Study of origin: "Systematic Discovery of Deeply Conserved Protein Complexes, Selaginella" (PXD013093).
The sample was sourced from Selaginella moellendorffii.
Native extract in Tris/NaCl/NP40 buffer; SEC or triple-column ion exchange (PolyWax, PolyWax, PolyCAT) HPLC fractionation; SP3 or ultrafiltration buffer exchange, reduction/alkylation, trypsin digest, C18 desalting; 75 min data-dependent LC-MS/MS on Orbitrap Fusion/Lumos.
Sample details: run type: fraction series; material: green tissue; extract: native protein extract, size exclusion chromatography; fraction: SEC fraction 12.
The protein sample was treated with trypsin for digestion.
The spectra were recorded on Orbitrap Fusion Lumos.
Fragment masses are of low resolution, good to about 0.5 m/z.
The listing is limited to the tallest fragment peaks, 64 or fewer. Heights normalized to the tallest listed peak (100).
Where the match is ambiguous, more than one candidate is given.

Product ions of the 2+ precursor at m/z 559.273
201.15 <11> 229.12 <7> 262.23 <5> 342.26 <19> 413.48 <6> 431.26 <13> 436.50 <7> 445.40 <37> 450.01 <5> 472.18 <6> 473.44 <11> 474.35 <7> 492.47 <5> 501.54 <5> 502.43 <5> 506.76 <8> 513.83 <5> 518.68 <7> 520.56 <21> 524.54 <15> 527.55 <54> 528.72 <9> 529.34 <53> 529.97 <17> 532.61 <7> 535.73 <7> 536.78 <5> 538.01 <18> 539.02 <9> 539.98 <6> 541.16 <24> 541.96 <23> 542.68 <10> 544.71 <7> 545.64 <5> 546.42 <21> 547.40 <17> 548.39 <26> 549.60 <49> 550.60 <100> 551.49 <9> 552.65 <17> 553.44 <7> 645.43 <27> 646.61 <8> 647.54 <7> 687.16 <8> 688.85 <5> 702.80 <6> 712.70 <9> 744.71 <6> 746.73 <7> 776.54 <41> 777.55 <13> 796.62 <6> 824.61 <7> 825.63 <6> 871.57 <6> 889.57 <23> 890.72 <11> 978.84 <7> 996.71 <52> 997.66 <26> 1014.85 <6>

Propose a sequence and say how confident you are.
- DIIMVDHM[Oxidation]K: 0.99

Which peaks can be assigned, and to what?
a2 (201.15); b2 (229.12); b3 (342.26); y3 (431.26); y7(2+) (445.40); b4 (473.44); y4-17 (529.34); y4 (546.42); prec-18(2+) (550.60); y5 (645.43); y5 iso1 (646.61); y6 (776.54); y6 iso1 (777.55); b7 (824.61); y7-18 (871.57); y7 (889.57); y7 iso1 (890.72)

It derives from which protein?
Adenosylhomocysteinase (SELMODRAFT_158886, D8SW83), residues 329 to 337.